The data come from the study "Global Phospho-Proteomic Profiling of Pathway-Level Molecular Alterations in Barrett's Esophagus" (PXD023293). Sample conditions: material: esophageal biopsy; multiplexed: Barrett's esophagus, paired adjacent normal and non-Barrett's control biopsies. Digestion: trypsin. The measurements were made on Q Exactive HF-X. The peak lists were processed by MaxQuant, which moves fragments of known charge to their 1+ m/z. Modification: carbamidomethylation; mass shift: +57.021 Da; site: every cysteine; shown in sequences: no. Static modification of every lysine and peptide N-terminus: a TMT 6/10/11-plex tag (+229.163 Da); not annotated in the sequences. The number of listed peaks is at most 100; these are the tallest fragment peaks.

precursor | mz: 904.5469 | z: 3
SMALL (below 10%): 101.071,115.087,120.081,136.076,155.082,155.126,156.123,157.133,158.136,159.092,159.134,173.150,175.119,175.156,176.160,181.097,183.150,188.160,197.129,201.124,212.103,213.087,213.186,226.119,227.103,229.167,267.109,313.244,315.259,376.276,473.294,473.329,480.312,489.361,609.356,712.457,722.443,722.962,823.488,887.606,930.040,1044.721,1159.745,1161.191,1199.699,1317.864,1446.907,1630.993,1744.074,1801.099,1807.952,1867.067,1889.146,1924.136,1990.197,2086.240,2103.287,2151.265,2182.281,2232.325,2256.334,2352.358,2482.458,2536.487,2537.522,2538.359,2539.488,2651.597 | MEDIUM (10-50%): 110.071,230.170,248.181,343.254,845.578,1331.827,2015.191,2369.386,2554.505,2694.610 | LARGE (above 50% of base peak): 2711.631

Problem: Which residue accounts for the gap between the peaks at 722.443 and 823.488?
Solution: Difference 101.045, in line with threonine (T) (residue mass 101.048).

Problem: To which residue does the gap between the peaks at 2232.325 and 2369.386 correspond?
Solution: Measured gap 137.061 versus residue mass 137.059: a match to histidine (H).

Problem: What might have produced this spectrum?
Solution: LHELTSLLEEKDSLIKR, probability 0.99

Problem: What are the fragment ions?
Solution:
2711.631,precursor
230.170,cleaved tag
2369.386,y16
110.071,H immonium
845.578,y5
343.254,b1
175.119,y1
2232.325,y15
315.259,a1
2086.240,y14-NH3
609.356,b3
1867.067,b12
480.312,b2
1990.197,y13
2103.287,y14
1446.907,y8
1317.864,y7
1889.146,y12
722.443,b4
2537.522,b16
2352.358,y16-NH3
823.488,b5

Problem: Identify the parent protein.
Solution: Protein POF1B (POF1B, Q8WVV4), residues 503 to 519.

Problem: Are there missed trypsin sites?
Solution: The chain stayed uncut after K11 and K16, which makes 2.

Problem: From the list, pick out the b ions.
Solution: b1, b2, b3, b4, b5, b12 and b16.

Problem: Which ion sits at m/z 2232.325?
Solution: Ion y15 is the peak at m/z 2232.325: the last 15 residues (ELTSLLEEKDSLIKR), charge 1+.